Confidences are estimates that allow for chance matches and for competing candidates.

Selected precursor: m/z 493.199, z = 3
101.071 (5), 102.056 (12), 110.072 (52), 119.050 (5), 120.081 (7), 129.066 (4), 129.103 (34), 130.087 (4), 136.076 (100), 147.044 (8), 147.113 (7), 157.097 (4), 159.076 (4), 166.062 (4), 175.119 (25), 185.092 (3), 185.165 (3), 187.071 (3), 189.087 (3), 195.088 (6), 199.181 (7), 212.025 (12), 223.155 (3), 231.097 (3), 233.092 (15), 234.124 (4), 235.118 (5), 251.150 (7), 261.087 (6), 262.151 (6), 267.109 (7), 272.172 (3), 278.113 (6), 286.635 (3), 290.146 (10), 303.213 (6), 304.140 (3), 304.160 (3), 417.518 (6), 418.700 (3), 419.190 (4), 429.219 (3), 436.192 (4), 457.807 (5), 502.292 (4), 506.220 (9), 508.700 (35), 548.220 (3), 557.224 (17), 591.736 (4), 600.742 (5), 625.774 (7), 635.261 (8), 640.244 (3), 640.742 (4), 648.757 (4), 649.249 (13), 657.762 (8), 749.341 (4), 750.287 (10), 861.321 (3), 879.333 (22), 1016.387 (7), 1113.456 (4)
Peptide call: YNSPHEDESEDR
How sure: near certain
PTMs: none; Chemical formula: C59H84N18O27; Calculated mass: 1476.5753 Da; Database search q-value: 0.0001; Observed mass: 1476.575 Da; Residues the ladder does not order: none
Ions assigned:
imm E: 102.056
imm H: 110.072
imm Y: 136.076
int SP-CO: 157.097
y1+: 175.119
int SP: 185.092
int PH: 235.118
b2-NH3+: 261.087
int HE: 267.109
b2+: 278.113
y2+: 290.146
y3+: 419.190
int NSPH: 436.192
y4+: 506.220
y8++: 508.700
y9-H2O++: 548.220
y9++: 557.224
y10-H2O++: 591.736
y10++: 600.742
y5+: 635.261
y11-H2O++: 648.757
y11-NH3++: 649.249
y11++: 657.762
y6+: 750.287
y7-H2O+: 861.321
y7+: 879.333
y8+: 1016.387
y9+: 1113.456

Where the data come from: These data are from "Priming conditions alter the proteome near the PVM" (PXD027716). The material is from Mus musculus. Sample conditions: strain: T. gondii ME49 expressing GFP and luciferase; material: bone marrow-derived dendritic cells; treatment: Toxoplasma gondii infection; time: 2 h post-infection. Digest: trypsin. These are HCD spectra acquired on Q Exactive HF.